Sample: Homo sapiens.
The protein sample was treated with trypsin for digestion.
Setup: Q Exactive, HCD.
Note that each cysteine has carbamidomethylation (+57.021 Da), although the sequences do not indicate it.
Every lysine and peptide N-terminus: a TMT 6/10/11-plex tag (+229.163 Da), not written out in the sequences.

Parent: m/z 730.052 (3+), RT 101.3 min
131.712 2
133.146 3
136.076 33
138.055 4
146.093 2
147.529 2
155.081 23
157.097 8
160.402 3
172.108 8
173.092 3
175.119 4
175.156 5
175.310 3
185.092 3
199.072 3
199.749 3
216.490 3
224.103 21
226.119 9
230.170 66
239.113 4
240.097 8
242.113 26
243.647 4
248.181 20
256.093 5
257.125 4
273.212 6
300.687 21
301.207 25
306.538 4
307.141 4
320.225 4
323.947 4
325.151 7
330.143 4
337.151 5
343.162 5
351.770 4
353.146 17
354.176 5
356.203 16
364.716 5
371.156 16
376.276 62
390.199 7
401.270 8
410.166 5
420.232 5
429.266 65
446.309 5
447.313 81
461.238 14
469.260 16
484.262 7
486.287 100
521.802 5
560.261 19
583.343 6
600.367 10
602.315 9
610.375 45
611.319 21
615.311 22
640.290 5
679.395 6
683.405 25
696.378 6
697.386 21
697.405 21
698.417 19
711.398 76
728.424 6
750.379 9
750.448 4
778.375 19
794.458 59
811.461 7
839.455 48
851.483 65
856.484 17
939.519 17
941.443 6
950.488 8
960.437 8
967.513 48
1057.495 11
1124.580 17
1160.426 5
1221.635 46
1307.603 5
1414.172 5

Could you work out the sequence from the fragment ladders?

The precursor is at m/z 730.052, its charge is 3+, and its neutral mass is 2187.134 Da.

y series, read from the C-terminus, beginning at water plus a proton (19.018):
y1 376.276: +357.258 = K(+229.16)
y2 447.313: +71.037 = A
y3 610.375: +163.062 = Y
y4 697.405: +87.030 = S
y5 794.458: +97.053 = P
y6 851.483: +57.025 = G
y ion 1124.580: +273.097 = possibly C(+57.02) + L/I, or S + W
y ion 1221.635: +97.055 = P
Step from the last y ion to MH+: 966.51 = residues not identified by this step

For the b series, read from the N-terminus and start from a proton (1.007):
b1 301.207: +300.200 = A with the terminal +229.16
b2 429.266: +128.059 = Q
b3 486.287: +57.021 = G
b4 583.343: +97.056 = P
b5 711.398: +128.055 = Q
b6 839.455: +128.057 = Q
b7 967.513: +128.058 = Q

Reading, N- to C-terminus: AQGPQQQP<gap 273.097>GPSYAK (unresolved stretches are given as masses).

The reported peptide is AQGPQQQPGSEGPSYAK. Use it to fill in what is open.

Gap 273.097 -> GSE (273.096)
Total: 2187.133 Da calculated, 2187.134 Da from the precursor.

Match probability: 99%
Identified fragments:
376.276 y1
447.313 y2
610.375 y3
697.405 y4
794.458 y5
851.483 y6
1124.580 y9
1221.635 y10
611.319 y10++
301.207 b1
429.266 b2
486.287 b3
583.343 b4
711.398 b5
839.455 b6
967.513 b7
679.395 y4-H2O
602.315 y10-H2O++
469.260 b3-NH3
950.488 b7-NH3
273.212 a1
401.270 a2
683.405 a5
811.461 a6
939.519 a7
155.081 GP internal
157.097 PS-CO internal
185.092 PS internal
224.103 PGS-H2O internal
226.119 PQ internal
242.113 PGS internal
257.125 QQ internal
354.176 PQQ internal
371.156 PGSE internal
136.076 imm Y
230.170 tag ion